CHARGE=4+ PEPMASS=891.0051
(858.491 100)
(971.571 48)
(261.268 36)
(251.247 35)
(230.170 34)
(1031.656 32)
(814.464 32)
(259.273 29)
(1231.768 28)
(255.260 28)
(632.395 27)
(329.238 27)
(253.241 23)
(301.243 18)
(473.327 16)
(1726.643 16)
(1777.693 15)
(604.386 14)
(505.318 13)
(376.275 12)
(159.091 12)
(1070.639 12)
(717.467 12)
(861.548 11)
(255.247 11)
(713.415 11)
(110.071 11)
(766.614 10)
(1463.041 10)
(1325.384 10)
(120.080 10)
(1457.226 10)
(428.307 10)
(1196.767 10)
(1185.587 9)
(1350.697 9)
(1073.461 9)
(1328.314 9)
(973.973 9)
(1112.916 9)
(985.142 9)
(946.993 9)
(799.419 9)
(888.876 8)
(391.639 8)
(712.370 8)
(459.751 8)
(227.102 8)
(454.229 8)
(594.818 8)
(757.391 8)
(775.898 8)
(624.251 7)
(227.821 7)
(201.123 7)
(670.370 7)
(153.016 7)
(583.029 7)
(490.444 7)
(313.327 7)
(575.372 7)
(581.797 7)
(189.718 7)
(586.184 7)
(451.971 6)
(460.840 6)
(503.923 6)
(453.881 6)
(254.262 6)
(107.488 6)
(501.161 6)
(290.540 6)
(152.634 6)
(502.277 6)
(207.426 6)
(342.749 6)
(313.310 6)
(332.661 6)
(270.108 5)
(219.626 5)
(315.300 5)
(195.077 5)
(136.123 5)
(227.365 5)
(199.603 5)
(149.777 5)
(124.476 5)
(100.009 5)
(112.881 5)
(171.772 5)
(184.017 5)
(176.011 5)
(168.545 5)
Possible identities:
1. [+229.1629]-VVFGPELVMLGPDEQFTQLSLSGGK[+229.1629]PK[+229.1629] (confidence 0.90)
Modifications: a TMT 6/10/11-plex tag on the N-terminus, a TMT 6/10/11-plex tag on K25 and a TMT 6/10/11-plex tag on K27; Molecular formula: C155[13C]12H269N34[15N]3O45S; Monoisotopic mass: 3559.9933 Da; Precursor error: -0.6 ppm; Explained intensity: 34%; Protein match: Major vault protein (MGAL_10B062589, A0A8B6C847); Residues: 481-507; Observed mass: 3559.991 Da; Order taken from the database: P5-E6, M9-L19, S20-L21, S22-K25
Ion assignments:
m/z 120.080: imm F
m/z 230.170: tag ion
m/z 270.108: internal GPD
m/z 301.243: a1
m/z 329.238: b1
m/z 376.275: y1
m/z 428.307: b2
m/z 473.327: y2
m/z 575.372: b3
m/z 632.395: b4
m/z 858.491: b6
m/z 971.571: b7
m/z 1031.656: y6
m/z 1070.639: b8
m/z 1231.768: y8

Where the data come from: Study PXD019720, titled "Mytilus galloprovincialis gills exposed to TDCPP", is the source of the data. The sample is from Mytilus galloprovincialis. Protease: trypsin. The mass spectrometer was LTQ Orbitrap Elite.